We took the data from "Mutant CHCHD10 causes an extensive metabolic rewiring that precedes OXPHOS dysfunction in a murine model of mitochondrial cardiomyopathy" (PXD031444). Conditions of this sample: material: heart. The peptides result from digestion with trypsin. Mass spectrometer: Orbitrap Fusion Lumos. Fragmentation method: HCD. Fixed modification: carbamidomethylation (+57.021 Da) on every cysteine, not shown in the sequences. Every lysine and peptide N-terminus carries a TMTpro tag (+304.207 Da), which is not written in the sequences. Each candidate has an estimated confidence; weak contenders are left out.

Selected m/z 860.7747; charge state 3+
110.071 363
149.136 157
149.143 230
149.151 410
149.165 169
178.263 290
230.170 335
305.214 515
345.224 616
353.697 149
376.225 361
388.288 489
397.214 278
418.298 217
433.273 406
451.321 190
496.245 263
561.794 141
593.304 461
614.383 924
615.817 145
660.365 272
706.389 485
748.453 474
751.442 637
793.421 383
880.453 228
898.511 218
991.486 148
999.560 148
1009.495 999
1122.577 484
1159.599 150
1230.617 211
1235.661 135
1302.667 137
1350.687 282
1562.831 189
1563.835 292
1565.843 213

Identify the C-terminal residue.
Tyrosine, symbol Y.

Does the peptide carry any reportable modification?
Modifications to report: none.

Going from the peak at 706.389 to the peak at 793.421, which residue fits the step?
Taking the difference yields 87.032, in agreement with serine (S), residue mass 87.032.

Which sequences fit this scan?
QCLSSELLDACTFHKY
How sure: firm

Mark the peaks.
mz,ion
614.383,y2
751.442,y3
376.225,y3++
898.511,y4
999.560,y5
1159.599,y6
1230.617,y7
615.817,y7++
433.273,b1
593.304,b2
706.389,b3
793.421,b4
880.453,b5
1009.495,b6
1122.577,b7
1235.661,b8
1350.687,b9
991.486,b6-H2O
110.071,immonium H
305.214,intact tag